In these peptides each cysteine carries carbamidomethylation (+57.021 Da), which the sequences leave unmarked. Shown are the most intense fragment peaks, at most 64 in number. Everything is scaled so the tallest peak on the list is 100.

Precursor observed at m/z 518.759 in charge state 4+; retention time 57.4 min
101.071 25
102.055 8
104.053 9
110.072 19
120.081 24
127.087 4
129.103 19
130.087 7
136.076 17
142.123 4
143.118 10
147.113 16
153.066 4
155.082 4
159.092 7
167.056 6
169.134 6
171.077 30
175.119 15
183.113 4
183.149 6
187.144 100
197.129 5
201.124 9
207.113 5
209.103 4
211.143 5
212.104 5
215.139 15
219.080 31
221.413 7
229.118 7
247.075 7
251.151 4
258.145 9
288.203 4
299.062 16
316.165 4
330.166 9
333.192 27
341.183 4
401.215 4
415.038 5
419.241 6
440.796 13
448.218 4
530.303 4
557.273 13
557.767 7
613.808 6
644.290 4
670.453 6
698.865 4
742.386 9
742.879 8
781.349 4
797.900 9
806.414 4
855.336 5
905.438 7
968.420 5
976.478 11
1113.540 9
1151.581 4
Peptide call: TLDMQSGIIHAAEEKDWK [99%]
Molecular formula: C90H142N24O30S | Monoisotopic mass: 2071.0044 Da | Matched intensity: 62% | Cleavages seen: 12 of 17 | From protein: 26S proteasome non-ATPase regulatory subunit 11 (PSMD11, O00231) | Precursor neutral mass: 2071.007 Da | Order not shown by the fragments: T1-L2, G7-I8, A12-K15
Peaks accounted for: 101.071: Q immonium | 102.055: E immonium | 104.053: M immonium | 110.072: H immonium | 129.103: y1-H2O | 130.087: y1-NH3 | 147.113: y1 | 159.092: W immonium | 187.144: a2 | 197.129: b2-H2O | 201.124: LD-CO internal | 209.103: HA internal | 215.139: b2 | 219.080: DM-CO internal | 229.118: LD internal | 247.075: DM internal | 251.151: IH internal | 258.145: EK internal | 316.165: y2-NH3 | 330.166: b3 | 333.192: y2 | 448.218: y3 | 557.273: y9^2 | 613.808: y10^2 | 698.865: y12^2 | 742.386: y13^2 | 797.900: y14-NH3^2 | 806.414: y14^2 | 905.438: y7 | 976.478: y8 | 1113.540: y9

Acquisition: The sample material stems from Homo sapiens. Experimental condition: material: liver tissue; method: LC-MS/MS, Q Exactive HF. Fragmentation technique: HCD.